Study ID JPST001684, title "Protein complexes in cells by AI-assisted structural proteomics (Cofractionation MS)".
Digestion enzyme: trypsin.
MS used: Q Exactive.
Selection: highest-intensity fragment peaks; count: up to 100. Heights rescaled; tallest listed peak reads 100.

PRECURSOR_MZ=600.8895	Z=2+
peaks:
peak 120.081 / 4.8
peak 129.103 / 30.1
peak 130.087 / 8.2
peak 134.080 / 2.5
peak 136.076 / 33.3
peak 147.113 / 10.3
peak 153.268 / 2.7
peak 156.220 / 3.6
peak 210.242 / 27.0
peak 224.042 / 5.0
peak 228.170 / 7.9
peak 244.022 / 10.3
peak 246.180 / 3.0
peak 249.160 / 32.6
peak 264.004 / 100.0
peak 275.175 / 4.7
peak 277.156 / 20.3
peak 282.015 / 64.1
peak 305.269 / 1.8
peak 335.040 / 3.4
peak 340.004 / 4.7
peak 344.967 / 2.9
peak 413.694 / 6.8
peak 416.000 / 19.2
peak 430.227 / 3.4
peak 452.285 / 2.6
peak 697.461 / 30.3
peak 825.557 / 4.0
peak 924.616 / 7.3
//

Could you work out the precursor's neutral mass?
Mass (neutral) 1199.764 Da, computed as (m/z − 1.00728) × 2.

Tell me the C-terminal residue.
K = lysine.

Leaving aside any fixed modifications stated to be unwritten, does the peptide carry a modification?
No.

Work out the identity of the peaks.
147.11: y1
246.18: y2
697.46: y7
825.56: y8
924.62: y9
277.16: b2
129.10: y1-H2O
130.09: y1-NH3
228.17: y2-H2O
249.16: a2
452.29: int PVLAA
136.08: imm Y

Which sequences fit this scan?
IYVKPVLAAVK
Confidence: confident, 99%

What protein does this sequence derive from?
Phosphoribosylformylglycinamidine cyclo-ligase (purM, P12043), residues 227 to 237.

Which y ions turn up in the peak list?
y1, y2, y7, y8 and y9.

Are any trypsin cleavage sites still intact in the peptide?
Zero.